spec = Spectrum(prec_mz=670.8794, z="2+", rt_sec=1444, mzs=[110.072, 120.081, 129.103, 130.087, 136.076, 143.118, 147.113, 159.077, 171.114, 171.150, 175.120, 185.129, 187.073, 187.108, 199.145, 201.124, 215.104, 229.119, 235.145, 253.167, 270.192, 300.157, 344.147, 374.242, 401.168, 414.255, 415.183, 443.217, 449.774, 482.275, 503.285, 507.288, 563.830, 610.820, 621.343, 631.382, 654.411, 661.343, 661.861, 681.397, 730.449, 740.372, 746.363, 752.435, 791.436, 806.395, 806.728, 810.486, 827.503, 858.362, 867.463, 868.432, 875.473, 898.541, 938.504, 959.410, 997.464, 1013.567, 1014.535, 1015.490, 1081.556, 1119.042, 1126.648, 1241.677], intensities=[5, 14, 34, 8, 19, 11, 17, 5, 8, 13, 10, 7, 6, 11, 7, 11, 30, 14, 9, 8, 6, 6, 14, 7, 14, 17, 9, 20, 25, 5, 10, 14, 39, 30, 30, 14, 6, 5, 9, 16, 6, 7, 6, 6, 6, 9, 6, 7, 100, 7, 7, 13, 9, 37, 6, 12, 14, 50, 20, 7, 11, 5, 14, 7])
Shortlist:
1. VDIDAPVKENLK | 0.99
Modifications: none | Precursor mass error: +7.1 ppm | Taxon: Nitratidesulfovibrio vulgaris | Measured neutral mass: 1339.744 Da | Peptide ends: one end was not made by the enzyme
Matched peaks:
827.503,y7
1013.567,y9
563.830,y10^2
898.541,y8
129.103,y1-H2O
215.104,b2
621.343,y11^2
449.774,y8^2
443.217,b4
414.255,y7^2
147.113,y1
681.397,int(PVKENL)
229.119,int(DI)
344.147,int(DID)
1126.648,y10
631.382,y5
507.288,y9^2
187.108,a2
201.124,int(DI-CO)
1081.556,b10
503.285,y4
415.183,int(DIDA)
130.087,y1-NH3
374.242,y3
1241.677,y11
730.449,y6
187.073,int(DA)
300.157,int(IDA)
159.077,int(DA-CO)

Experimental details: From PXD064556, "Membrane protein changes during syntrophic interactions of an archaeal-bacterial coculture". The study covers Nitratidesulfovibrio vulgaris str. Hildenborough and Methanococcus maripaludis S2. Sample conditions: material: whole cells; medium: CCMA medium, anaerobic, 37 °C; time: stationary phase. Peptides were produced with trypsin as the protease. How were the spectra acquired? On Orbitrap Exploris 480, using HCD.